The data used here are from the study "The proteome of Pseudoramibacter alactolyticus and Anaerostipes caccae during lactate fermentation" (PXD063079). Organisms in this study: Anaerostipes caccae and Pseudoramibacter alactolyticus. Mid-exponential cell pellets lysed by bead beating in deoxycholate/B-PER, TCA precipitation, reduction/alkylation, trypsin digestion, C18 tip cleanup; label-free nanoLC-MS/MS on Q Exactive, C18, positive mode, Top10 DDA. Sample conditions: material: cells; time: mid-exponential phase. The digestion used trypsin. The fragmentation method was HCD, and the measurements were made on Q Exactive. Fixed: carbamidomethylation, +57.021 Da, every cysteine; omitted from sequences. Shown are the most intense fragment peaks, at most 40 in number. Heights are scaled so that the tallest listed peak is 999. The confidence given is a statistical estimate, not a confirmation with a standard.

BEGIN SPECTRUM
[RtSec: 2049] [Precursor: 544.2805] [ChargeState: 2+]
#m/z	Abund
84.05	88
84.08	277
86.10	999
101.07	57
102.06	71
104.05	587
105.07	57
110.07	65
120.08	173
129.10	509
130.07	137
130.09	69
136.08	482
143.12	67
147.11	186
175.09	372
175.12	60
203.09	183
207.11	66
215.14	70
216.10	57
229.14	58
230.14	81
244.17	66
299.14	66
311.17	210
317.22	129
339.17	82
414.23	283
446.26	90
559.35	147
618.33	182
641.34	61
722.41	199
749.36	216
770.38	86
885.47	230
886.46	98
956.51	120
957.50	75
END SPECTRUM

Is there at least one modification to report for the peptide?
No, nothing to report.

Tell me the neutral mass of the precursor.
Result 1086.546 Da; calc: (m/z − 1.00728) × 2.

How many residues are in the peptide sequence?
Residue count: 9.

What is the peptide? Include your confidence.
MAYYLEGIK
Posterior probability: 0.99

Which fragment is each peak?
immonium E-H2O: 84.05
immonium K-NH3: 84.08
immonium L/I: 86.10
immonium E: 102.06
immonium M: 104.05
y(1)-H2O: 129.10
y(1)-NH3: 130.09
immonium Y: 136.08
y(1): 147.11
a(2): 175.09
b(2): 203.09
y(3): 317.22
y(4): 446.26
y(5): 559.35
y(6): 722.41
y(7): 885.47
y(8): 956.51

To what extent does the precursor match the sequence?
The error is +4.1 ppm, given a calculated m/z of 544.2783.

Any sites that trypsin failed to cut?
No missed sites.

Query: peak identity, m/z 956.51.
The peak at m/z 956.51 is y(8): the last 8 residues (AYYLEGIK), charge 1+.